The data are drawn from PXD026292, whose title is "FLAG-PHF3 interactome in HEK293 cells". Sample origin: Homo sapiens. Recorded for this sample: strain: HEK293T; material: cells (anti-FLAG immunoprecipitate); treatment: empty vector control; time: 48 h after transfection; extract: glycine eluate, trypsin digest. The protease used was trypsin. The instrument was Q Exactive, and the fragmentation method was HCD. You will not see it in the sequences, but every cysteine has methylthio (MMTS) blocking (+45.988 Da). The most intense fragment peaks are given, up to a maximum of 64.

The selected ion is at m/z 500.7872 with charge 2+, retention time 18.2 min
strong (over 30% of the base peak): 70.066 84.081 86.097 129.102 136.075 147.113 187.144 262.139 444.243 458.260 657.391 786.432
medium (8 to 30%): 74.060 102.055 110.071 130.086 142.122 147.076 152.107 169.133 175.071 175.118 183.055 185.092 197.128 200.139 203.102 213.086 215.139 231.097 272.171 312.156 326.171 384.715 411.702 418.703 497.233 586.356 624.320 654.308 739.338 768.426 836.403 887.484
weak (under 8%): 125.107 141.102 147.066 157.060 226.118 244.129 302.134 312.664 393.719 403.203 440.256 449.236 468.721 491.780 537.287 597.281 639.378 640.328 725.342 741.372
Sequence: LTEAKPVDK
Posterior probability: 99%
Could also be: none
Intensity explained: 71%
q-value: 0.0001
Source protein: Large ribosomal subunit protein bL12m (MRPL12, P52815)
Residues: 134-142
Order taken from the database: P6-V7
Matched peaks: 70.066 is immonium P, 74.060 is immonium T, 84.081 is immonium K-NH3, 86.097 is immonium L/I, 102.055 is immonium E, 129.102 is y1-H2O, 130.086 is y1-NH3, 147.113 is y1, 187.144 is a2, 197.128 is b2-H2O, 200.139 is AK internal, 203.102 is TE-CO internal, 213.086 is TE-H2O internal, 215.139 is b2, 231.097 is TE internal, 244.129 is y2-H2O, 262.139 is y2, 302.134 is TEA internal, 312.156 is PVD internal, 326.171 is b3-H2O, 384.715 is y7-H2O++, 393.719 is y7++, 444.243 is y8++, 458.260 is y4, 491.780 is prec-H2O++, 586.356 is y5, 639.378 is y6-H2O, 657.391 is y6, 768.426 is y7-H2O, 786.432 is y7, 887.484 is y8